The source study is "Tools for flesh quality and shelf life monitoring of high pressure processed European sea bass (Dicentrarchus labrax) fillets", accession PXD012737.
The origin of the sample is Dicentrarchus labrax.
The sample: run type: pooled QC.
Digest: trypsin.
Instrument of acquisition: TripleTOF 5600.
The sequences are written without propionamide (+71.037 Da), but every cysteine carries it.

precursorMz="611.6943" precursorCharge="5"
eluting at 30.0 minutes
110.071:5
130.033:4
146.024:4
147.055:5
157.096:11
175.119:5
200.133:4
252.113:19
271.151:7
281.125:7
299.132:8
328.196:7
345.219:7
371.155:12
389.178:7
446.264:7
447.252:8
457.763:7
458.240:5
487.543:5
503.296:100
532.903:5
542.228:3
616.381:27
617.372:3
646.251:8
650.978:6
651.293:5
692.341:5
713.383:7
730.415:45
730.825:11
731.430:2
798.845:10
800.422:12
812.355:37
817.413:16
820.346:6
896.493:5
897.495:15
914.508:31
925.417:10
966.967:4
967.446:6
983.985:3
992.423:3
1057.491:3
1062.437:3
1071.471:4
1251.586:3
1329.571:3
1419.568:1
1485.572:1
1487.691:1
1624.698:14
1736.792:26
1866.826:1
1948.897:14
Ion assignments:
  175.119 y_1 +R
  345.219 y_3 +GL
  446.264 y_4 +T
  503.296 y_5 +G
  616.381 y_6 +L
  730.415 y_7 +N
  914.508 y_9 +PS
  457.763 y_9(2+)
  252.113 b_2 +HN
  820.346 b_13(2+)
  328.196 y_3-NH3
  713.383 y_7-NH3
  800.422 y_8-NH3
  896.493 y_9-H2O
  897.495 y_9-NH3
  371.155 b_3-H2O
  1948.897 b_16-H2O
  110.071 imm H
Proposed peptide: HNHGFM[Oxidation]WNEHLGYILTCPSNLGTGLR (prob. 90%)
PTMs: oxidation on M6; Theoretical neutral mass: 3053.4389 Da; Explained intensity: 55%; Bonds covered: 9 of 25; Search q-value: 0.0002; Measured neutral mass: 3053.435 Da; Order not shown by the fragments: H1-N2, H3-Y13, I14-C17, P18-S19, G24-L25